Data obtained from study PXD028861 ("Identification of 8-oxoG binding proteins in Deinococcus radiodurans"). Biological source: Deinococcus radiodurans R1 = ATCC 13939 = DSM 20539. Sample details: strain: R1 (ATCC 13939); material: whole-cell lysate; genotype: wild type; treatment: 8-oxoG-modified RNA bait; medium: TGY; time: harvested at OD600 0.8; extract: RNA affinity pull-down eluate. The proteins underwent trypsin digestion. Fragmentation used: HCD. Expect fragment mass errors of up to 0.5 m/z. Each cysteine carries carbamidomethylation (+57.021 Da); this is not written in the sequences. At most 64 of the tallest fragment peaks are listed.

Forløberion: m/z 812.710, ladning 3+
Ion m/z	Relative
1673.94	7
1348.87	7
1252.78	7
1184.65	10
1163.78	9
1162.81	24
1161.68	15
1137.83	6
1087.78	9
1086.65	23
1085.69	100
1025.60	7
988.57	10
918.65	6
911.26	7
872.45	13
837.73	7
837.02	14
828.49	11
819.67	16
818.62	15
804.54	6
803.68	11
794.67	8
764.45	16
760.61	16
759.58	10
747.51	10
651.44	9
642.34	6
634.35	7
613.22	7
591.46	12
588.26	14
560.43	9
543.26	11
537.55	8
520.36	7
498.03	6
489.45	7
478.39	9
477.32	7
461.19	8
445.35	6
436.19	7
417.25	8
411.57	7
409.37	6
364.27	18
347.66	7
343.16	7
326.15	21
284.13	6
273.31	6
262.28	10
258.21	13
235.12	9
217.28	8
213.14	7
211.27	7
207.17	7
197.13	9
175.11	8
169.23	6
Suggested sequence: IEM(+15.99)NFLPDIYVPCEVCHGAR
ID confidence: fairly confident, 90%
Theoretical neutral mass: 2435.1072 Da
Intensity explained: 33%
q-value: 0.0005
From protein: UvrABC system protein A (uvrA, Q46577)
Location: 789-808
Protein's organism: Deinococcus radiodurans
Residues whose order the peaks leave open: I1-F5, P7-Y10, E14-A19
Interpreted peaks:
y(1): 175.11
y(9)++: 543.26
b(5)-NH3: 634.35
b(5): 651.44
b(6)-NH3: 747.51
b(6): 764.45
y(7): 828.49
y(14)++: 837.02
y(8): 988.57
y(9): 1085.69
y(9) M+1: 1086.65
y(10): 1184.65
b(10): 1252.78